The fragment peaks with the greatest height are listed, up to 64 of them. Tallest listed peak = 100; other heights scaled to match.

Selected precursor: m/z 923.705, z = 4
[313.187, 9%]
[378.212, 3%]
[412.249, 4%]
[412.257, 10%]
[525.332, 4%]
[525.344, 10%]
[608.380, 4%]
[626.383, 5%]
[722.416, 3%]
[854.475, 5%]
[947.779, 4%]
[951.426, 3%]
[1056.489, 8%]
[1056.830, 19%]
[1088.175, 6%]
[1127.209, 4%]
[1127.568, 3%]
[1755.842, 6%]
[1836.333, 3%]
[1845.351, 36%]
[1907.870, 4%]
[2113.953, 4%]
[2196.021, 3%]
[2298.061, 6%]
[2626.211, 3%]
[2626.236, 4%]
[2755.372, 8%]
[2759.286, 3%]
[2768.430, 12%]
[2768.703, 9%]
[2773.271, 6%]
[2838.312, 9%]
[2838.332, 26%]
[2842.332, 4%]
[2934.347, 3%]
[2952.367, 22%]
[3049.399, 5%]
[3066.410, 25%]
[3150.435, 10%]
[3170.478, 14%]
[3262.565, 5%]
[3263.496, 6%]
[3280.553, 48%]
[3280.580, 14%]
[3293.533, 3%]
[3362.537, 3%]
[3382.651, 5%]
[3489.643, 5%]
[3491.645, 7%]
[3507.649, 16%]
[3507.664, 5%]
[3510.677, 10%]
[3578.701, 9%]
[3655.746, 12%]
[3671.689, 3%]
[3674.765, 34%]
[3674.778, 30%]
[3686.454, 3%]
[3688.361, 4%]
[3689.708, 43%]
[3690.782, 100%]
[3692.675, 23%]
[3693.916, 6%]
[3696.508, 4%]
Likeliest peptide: LAQVLTNNPDTNINIYGHTDGKGSDAYNQTLSEK (prob. 90%)
Chemical formula: C157H247N45O58; Calculated monoisotopic mass: 3690.7762 Da; Intensity explained: 33%; Bonds covered: 11 of 33; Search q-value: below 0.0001; Protein match: Glycine zipper 2TM domain-containing protein (D1631_14620, A0A3M7LBG9); Organism: Chryseobacterium nematophagum; Order not shown by the fragments: P9-D10, T11-I13, N14-Y16, G17-K34
Fragment assignments:
- y30, 3280.55
- y28, 3066.41
- y27, 2952.37
- y29+++ 13C, 1056.83
- b4, 412.26
- y29-NH3, 3150.44
- b5, 525.34
- y33, 3578.70
- b3, 313.19
- y26, 2838.31
- y29+++, 1056.49
- y21, 2298.06
- y30-NH3, 3263.50
- b6, 626.38
- b8, 854.48
- y32-H2O, 3489.64
- y32, 3507.66
- y28-NH3, 3049.40
- y31+++, 1127.21
- y24, 2626.24
- y18, 1907.87
- b6-H2O, 608.38
- y27-H2O, 2934.35
- b7-H2O, 722.42

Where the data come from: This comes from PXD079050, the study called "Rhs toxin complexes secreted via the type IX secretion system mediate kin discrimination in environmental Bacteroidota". The biological source of the sample is Chryseobacterium nematophagum. The sample: material: culture supernatant (secreted proteins); time: overnight culture; extract: TCA precipitation. The proteins had been digested by trypsin. Measurements were performed with timsTOF HT as the instrument.